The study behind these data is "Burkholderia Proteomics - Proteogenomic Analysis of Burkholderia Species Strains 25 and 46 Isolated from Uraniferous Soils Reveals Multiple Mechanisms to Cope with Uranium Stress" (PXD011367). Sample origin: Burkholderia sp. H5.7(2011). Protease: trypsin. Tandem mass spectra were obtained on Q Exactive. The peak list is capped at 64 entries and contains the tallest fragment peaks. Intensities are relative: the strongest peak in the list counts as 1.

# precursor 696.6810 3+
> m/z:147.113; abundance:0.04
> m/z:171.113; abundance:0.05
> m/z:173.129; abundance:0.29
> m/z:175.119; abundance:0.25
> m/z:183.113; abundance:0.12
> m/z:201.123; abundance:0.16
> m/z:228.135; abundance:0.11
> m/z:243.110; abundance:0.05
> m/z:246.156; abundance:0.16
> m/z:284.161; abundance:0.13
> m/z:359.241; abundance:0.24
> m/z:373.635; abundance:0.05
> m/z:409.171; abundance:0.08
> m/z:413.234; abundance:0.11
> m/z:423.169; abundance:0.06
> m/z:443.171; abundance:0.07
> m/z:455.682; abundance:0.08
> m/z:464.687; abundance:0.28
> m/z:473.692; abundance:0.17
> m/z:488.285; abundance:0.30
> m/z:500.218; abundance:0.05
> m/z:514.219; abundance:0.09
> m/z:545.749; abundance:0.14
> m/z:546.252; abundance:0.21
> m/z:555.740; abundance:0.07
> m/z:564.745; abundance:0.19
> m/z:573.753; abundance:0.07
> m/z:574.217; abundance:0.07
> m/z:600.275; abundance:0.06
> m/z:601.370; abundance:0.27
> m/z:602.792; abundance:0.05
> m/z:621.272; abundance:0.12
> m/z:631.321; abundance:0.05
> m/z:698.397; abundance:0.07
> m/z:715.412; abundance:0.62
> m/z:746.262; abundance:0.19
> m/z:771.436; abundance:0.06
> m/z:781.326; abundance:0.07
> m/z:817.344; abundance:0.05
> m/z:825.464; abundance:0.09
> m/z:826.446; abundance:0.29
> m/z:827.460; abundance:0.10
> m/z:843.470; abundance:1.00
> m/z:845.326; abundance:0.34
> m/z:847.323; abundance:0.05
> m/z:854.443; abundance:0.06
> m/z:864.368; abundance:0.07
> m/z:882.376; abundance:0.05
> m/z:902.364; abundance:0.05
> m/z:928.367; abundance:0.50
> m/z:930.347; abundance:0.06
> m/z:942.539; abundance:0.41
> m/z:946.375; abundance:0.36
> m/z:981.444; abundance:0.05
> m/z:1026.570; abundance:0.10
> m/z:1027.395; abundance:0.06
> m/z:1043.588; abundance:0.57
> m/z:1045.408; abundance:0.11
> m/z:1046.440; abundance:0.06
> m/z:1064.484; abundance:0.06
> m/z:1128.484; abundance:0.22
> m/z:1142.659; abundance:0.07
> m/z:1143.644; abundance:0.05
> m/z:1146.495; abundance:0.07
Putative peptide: M[+15.9949]TGHMGDVTVTVQNLEIAR - leaning, 75%; else MTGHM[+15.9949]GDVTVTVQNLEIAR - doubtful, 25%
Neutral mass: 2087.021 Da
Matched peaks under the best match: 173.129 -> int VT-28 | 175.119 -> y1 | 183.113 -> int VT-18 | 201.123 -> int VT | 228.135 -> int VQ | 243.110 -> int QN | 246.156 -> y2 | 359.241 -> y3 | 373.635 -> b7^2 | 413.234 -> y7-18^2 | 423.169 -> b8^2 | 443.171 -> b4 | 464.687 -> b9-18^2 | 473.692 -> b9^2 | 488.285 -> y4 | 514.219 -> b10-18^2 | 564.745 -> b11-18^2 | 573.753 -> b11^2 | 574.217 -> b5 | 601.370 -> y5 | 715.412 -> y6 | 746.262 -> b7 | 781.326 -> b8-64 | 825.464 -> y7-18 | 826.446 -> y7-17 | 843.470 -> y7 | 845.326 -> b8 | 882.376 -> b9-64 | 928.367 -> b9-18 | 942.539 -> y8 | 946.375 -> b9 | 981.444 -> b10-64 | 1026.570 -> y9-17 | 1043.588 -> y9 | 1128.484 -> b11-18 | 1142.659 -> y10 | 1146.495 -> b11